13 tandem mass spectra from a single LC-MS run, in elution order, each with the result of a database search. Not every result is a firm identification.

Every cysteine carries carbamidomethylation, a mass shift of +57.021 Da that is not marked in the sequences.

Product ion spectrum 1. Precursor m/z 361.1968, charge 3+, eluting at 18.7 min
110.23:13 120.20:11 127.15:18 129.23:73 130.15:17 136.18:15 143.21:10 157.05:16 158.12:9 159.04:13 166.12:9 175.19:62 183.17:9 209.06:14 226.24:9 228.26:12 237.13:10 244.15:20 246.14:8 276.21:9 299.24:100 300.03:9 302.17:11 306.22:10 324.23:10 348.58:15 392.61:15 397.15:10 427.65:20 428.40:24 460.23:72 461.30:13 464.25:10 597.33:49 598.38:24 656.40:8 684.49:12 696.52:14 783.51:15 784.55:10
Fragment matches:
175.19 y1 +R
460.23 y4 +VAD
597.33 y5 +H
696.52 y6 +V
783.51 y7 +S
392.61 y7 2+
129.23 b2 +AG
228.26 b3 +V
397.15 b9 2+
299.24 b4 or y5 2+
110.23 imm. H
461.30 y4 isotope
598.38 y5 isotope
Possible peptides:
1. AGVASVHVADR (confident, 99%)
Calculated mass: 1080.5676 Da
Explained intensity: 58%
Measured neutral mass: 1080.569 Da

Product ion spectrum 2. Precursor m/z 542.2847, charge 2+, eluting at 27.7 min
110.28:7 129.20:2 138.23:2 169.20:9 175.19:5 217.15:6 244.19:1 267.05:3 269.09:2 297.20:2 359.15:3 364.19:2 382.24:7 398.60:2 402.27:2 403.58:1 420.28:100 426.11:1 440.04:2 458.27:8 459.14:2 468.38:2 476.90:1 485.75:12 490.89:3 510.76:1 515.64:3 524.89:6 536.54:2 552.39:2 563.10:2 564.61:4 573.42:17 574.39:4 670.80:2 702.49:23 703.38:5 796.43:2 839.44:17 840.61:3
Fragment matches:
175.19 y1 +R
359.15 y3 +AI
458.27 y4 +V
573.42 y5 +D
702.49 y6 +E
839.44 y7 +H
420.28 y7 2+
485.75 y8 2+ +M
382.24 b3 +LMH
796.43 b7
364.19 b3-H2O
217.15 a2
459.14 y4 isotope
574.39 y5 isotope
703.38 y6 isotope
840.61 y7 isotope
Possible peptides:
1. LMHEDVAIR (confident, 99%)
Calculated mass: 1082.5543 Da
Explained intensity: 77%
Protein: Small ribosomal subunit protein uS3 (rpsC, A0A1S1P4Z3)
Residues: 32-40
Measured neutral mass: 1082.555 Da

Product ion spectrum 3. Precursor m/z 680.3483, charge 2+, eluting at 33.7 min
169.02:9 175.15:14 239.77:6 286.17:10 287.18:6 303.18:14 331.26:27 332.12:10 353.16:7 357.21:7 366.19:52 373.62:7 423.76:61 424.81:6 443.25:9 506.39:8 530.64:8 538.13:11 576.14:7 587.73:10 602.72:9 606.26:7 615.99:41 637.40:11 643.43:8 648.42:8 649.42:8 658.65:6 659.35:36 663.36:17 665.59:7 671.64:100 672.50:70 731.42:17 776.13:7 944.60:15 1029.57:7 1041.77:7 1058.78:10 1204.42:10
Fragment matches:
175.15 y1 +R
331.26 y2 +R
731.42 y6
366.19 y6 2+
423.76 y7 2+ +D
538.13 y9 2+ +LD
587.73 y10 2+ +V
615.99 y11 2+ +G
286.17 b3 +EGV
1029.57 b10
443.25 y3-NH3
643.43 y5-NH3
357.21 y6-H2O 2+
944.60 y8-NH3
169.02 b2-H2O
671.64 precursor-H2O 2+
Possible peptides:
1. EGVLDDATVERR (confident, 99%)
Calculated mass: 1358.6790 Da
Explained intensity: 58%
Measured neutral mass: 1358.682 Da

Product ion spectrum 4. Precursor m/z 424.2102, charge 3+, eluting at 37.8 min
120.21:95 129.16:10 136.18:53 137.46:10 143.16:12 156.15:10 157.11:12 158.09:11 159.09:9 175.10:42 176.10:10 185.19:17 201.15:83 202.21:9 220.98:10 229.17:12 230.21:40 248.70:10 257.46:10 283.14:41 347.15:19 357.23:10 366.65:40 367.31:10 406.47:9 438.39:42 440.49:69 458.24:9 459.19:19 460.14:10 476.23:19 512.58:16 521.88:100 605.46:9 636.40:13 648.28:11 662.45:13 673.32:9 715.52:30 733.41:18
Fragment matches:
175.10 y1 +R
459.19 y4 +GAR
230.21 y4 2+
366.65 y7 2+ +TGD
440.49 y8 2+ +F
521.88 y9 2+ +Y
229.17 b2 +DL
157.11 y1-H2O
201.15 a2
120.21 imm. F
136.18 imm. Y
Possible peptides:
1. DLYFTGDGARR (confident, 98%)
Calculated mass: 1269.6102 Da
Explained intensity: 58%
Protein: Acetyl-coenzyme A synthetase (acsA, A9W5V0)
Residues: 493-503
Measured neutral mass: 1269.609 Da

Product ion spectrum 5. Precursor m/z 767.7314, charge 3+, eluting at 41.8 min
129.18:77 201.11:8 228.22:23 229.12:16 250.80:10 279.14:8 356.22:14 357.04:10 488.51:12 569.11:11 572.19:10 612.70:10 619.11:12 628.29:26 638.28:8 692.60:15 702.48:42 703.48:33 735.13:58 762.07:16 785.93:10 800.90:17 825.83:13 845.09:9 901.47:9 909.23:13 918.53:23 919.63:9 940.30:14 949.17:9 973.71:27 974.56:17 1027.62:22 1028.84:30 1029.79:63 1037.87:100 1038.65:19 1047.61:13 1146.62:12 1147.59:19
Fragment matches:
702.48 y6
918.53 y8 +SE
1047.61 y9 +E
1146.62 y10 +V
638.28 y11 2+ +K
909.23 y16 2+
973.71 y17 2+ +E
1037.87 y18 2+ +Q
735.13 y19 3+ +K
228.22 b2 +VK
356.22 b3 +Q
1027.62 b9
628.29 b11 2+ +KV
692.60 b12 2+ +E
800.90 b14 2+ +SE
901.47 y8-NH3
619.11 b11-H2O 2+
762.07 precursor-H2O 3+
919.63 y8 isotope
Possible peptides:
1. VKQETQEIAKVESEPMLEGR (fairly confident, 90%)
Calculated mass: 2300.1682 Da
Explained intensity: 53%
Protein: Translation initiation factor IF-3 (infC, B7KV98)
Residues: 145-164
Measured neutral mass: 2300.172 Da

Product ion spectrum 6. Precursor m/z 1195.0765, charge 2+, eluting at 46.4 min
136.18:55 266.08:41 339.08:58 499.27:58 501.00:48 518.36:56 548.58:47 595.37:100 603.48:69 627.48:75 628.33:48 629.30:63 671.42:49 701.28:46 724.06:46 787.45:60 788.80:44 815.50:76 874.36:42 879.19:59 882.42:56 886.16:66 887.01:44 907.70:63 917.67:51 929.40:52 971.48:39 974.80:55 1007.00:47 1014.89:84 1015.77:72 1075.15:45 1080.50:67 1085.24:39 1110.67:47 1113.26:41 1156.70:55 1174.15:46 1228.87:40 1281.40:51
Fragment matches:
671.42 y7
1110.67 y12
1014.89 y20 2+
499.27 b4
627.48 b5 +K
Possible peptides:
1. MDDHKPIETPDGPAVDTPGIGAR (fairly confident, 90%)
Calculated mass: 2388.1380 Da
Explained intensity: 14%
Protein: Sulfite reductase [NADPH] hemoprotein beta-component (cysI, A9W4X6)
Residues: 1-23
Measured neutral mass: 2388.138 Da

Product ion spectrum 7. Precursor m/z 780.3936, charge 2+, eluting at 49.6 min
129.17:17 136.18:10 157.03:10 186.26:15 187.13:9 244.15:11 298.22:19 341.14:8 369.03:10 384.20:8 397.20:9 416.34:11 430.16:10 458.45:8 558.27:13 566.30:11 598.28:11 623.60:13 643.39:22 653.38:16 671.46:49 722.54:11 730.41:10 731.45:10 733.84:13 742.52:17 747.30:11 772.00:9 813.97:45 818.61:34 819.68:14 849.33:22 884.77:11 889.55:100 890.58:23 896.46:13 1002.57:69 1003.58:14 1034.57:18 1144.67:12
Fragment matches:
416.34 y4
818.61 y8
889.55 y9 +A
1002.57 y10 +I
623.60 y12 2+ +DK
186.26 b3 +GGA
430.16 b5 +ED
558.27 b6 +K
671.46 b7 +I
742.52 b8 +A
1144.67 b12
730.41 y7-NH3
298.22 b4-NH3
653.38 b7-H2O
643.39 a7
819.68 y8 isotope
890.58 y9 isotope
1003.58 y10 isotope
Possible peptides:
1. GGAEDKIAAMEAAGIR (confident, 99%)
Calculated mass: 1558.7773 Da
Explained intensity: 62%
Protein: Succinate--CoA ligase [ADP-forming] subunit alpha (sucD, A0AAX3WME1)
Residues: 261-276
Measured neutral mass: 1558.773 Da

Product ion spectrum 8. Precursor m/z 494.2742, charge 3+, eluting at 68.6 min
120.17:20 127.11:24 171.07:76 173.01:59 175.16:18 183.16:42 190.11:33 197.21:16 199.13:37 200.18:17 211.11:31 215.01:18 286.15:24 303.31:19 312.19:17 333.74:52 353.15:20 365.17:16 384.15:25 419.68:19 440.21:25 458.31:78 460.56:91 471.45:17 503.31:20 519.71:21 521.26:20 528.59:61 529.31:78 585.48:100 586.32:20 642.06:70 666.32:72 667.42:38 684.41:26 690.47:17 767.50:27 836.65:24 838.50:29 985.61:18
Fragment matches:
175.16 y1 +R
458.31 y3 +PW
529.31 y4 +A
666.32 y5 +H
333.74 y5 2+
767.50 y6 +T
384.15 y6 2+
838.50 y7 +A
419.68 y7 2+
985.61 y8 +F
528.59 y9 2+ +A
353.15 y9 3+
585.48 y10 2+ +L
642.06 y11 2+ +L
690.47 y12 2+ +P
199.13 b2 +TP
312.19 b3 +L
440.21 y3-H2O
503.31 b10-H2O 2+
171.07 a2
120.17 imm. F
667.42 y5 isotope
Possible peptides:
1. TPLLAFATHAPWR (confident, 99%)
Calculated mass: 1479.7987 Da
Explained intensity: 64%
Measured neutral mass: 1479.801 Da

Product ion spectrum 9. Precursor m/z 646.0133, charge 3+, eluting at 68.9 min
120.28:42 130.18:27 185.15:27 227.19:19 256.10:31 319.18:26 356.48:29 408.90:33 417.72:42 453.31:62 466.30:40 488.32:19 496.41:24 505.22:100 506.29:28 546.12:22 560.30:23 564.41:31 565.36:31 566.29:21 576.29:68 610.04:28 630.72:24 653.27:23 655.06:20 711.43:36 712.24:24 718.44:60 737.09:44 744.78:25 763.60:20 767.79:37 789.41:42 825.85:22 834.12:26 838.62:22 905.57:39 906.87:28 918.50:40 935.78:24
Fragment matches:
319.18 y3 +SGR
505.22 y5 +GE
576.29 y6 +A
718.44 y8 +AA
789.41 y9 +A
120.28 b2 2+ +TH
763.60 b7
417.72 b8 2+ +A
905.57 b9 +A
453.31 b9 2+
610.04 b12 2+ +IEA
744.78 b16 2+
488.32 y5-NH3
565.36 b11-H2O 2+
506.29 y5 isotope
Possible peptides:
1. THLLALNAAIEAAAAGESGR (confident, 99%)
Calculated mass: 1935.0174 Da
Explained intensity: 48%
Protein: Methyl-accepting chemotaxis protein (KEC54_15885, A0A2N9AQD0)
Residues: 426-445
Measured neutral mass: 1935.018 Da

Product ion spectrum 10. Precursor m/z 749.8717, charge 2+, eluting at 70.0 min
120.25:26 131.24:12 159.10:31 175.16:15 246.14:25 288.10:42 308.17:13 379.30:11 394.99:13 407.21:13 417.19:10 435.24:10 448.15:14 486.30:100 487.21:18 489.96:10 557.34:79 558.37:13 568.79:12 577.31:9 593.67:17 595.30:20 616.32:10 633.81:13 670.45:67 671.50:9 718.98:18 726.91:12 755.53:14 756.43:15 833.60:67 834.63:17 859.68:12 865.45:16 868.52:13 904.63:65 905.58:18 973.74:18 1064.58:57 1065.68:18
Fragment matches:
175.16 y1 +R
486.30 y4 +PTL
557.34 y5 +A
670.45 y6 +L
833.60 y7 +Y
904.63 y8 +A
1064.58 y9 +C
159.10 b2 +SA
288.10 b3 +E
435.24 b4 +F
595.30 b5 +C
417.19 b4-H2O
577.31 b5-H2O
131.24 a2
407.21 a4
120.25 imm. F
487.21 y4 isotope
558.37 y5 isotope
671.50 y6 isotope
834.63 y7 isotope
905.58 y8 isotope
1065.68 y9 isotope
Possible peptides:
1. SAEFCAYLAPTLR (confident, 98%)
Calculated mass: 1497.7286 Da
Explained intensity: 74%
Measured neutral mass: 1497.729 Da

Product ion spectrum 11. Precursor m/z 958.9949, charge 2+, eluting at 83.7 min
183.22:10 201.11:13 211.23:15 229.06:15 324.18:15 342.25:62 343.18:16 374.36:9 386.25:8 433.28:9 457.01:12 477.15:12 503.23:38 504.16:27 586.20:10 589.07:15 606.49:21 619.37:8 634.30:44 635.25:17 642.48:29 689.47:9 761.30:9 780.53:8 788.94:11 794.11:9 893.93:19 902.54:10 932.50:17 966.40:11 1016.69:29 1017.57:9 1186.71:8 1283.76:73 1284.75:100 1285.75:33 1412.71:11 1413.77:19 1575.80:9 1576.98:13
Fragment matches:
1016.69 y9
1186.71 y11 +GL
1283.76 y12 +P
642.48 y12 2+
1412.71 y13 +E
1575.80 y14 +Y
893.93 y16 2+ +PI
229.06 b2 +MP
342.25 b3 +I
634.30 b5 +YE
211.23 b2-H2O
324.18 b3-H2O
201.11 a2
477.15 a4
606.49 a5
635.25 b5 isotope
1017.57 y9 isotope
Possible peptides:
1. MPIYEPGLDTLVAENVR (fairly confident, 90%)
Calculated mass: 1915.9713 Da
Explained intensity: 49%
Protein: UDP-glucose 6-dehydrogenase (BK022_05820, A0A1S1P9W5)
Residues: 44-60
Measured neutral mass: 1915.975 Da

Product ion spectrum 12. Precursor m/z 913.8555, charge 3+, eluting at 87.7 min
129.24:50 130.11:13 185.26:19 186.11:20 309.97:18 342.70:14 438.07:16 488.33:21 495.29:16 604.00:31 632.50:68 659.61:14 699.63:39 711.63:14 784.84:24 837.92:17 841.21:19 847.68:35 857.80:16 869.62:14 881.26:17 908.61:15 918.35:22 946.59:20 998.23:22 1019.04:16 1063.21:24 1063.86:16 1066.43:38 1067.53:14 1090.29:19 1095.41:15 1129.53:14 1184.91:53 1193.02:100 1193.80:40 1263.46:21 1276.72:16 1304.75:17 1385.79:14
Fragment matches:
488.33 y4
604.00 y11 2+
837.92 y16 2+
1193.02 y22 2+
881.26 y25 3+ +AGK
1066.43 b10
1276.72 b12 +PI
129.24 y1-H2O
1067.53 b10 isotope
Possible peptides:
1. VAGKPVCLQLPIGAESSFKGVIDLIK (tentative, 60%)
Measured neutral mass: 2738.545 Da

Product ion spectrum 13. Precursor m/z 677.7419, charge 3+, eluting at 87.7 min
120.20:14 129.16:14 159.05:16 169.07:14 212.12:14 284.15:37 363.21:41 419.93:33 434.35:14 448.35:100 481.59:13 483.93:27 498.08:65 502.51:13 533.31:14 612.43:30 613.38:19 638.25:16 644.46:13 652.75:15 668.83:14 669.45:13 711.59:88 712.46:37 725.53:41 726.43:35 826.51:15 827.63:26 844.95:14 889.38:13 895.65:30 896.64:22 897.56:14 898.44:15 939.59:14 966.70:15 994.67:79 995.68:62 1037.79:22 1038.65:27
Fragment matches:
711.59 y7
826.51 y8 +D
897.56 y9 +A
994.67 y10 +P
498.08 y10 2+
533.31 y11 2+ +A
612.43 b6
725.53 b7 +L
363.21 b7 2+
419.93 b8 2+ +L
895.65 b9 +G
448.35 b9 2+
966.70 b10 +A
483.93 b10 2+
1037.79 b11 +A
129.16 a1
712.46 y7 isotope
995.68 y10 isotope
Possible peptides:
1. RGLATILLGAAPADPAAAILR (fairly confident, 90%)
Calculated mass: 2030.2000 Da
Explained intensity: 65%
Measured neutral mass: 2030.204 Da

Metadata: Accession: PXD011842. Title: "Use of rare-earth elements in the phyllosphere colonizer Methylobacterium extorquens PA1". Sampled organism(s): Methylorubrum extorquens PA1. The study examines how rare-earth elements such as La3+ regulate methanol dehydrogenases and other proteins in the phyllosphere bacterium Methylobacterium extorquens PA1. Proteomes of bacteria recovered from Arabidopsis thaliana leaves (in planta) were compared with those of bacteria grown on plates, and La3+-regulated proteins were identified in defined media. Recorded for this sample: strain: PA1; material: bacterial cells. Proteolytic enzyme: trypsin. Spectra from Orbitrap Fusion, fragmentation method HCD. Fragment m/z values are accurate only to about 0.5.